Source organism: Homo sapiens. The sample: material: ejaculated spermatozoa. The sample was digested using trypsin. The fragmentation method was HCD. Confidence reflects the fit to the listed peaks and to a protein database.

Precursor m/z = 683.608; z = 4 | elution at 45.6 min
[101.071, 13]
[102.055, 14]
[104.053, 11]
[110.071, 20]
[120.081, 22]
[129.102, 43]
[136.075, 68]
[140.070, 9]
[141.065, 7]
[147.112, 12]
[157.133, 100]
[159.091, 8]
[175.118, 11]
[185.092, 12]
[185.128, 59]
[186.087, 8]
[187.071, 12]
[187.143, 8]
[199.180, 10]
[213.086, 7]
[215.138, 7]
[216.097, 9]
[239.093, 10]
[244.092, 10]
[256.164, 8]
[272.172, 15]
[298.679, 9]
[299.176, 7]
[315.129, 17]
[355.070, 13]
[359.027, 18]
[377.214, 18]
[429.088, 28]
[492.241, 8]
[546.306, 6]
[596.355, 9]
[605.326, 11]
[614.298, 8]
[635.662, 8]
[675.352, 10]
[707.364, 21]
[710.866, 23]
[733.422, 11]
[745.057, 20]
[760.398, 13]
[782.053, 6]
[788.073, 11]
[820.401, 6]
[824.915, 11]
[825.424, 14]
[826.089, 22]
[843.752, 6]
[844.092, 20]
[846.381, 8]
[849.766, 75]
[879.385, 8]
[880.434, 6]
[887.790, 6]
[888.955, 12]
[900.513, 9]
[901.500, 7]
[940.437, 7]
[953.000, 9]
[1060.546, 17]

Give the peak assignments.
101.071 (imm(Q)) | 102.055 (imm(E)) | 157.133 (a2) | 175.118 (y1) | 185.128 (b2) | 186.087 (int(AN)) | 216.097 (int(SQ)) | 244.092 (int(NE)) | 256.164 (b3) | 315.129 (int(ANE)) | 377.214 (y3) | 492.241 (y4) | 546.306 (y9(2+)) | 605.326 (y5) | 635.662 (y16(3+)) | 675.352 (y11(2+)) | 707.364 (y18(3+)) | 710.866 (y12(2+)) | 733.422 (y6) | 745.057 (y19(3+)) | 760.398 (y13(2+)) | 788.073 (y20(3+)) | 824.915 (y14(2+)) | 825.424 (y14(2+) 13C) | 826.089 (y21(3+)) | 849.766 (y22(3+)) | 880.434 (y15-NH3(2+)) | 888.955 (y15(2+)) | 953.000 (y16(2+)) | 1060.546 (y18(2+))

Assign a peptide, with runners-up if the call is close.
ALANEISQKQEVAEETEKKIDTTR
Estimated confidence: 0.99

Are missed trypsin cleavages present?
3, namely after K9, K18 and K19.

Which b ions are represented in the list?
b2 and b3.

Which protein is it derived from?
Dynein axonemal heavy chain 7 (DNAH7, Q8WXX0), residues 3177 to 3200.

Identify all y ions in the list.
y1, y3, y4, y5, y6, y9, y11, y12, y13, y14, y15, y16, y18, y19, y20, y21 and y22.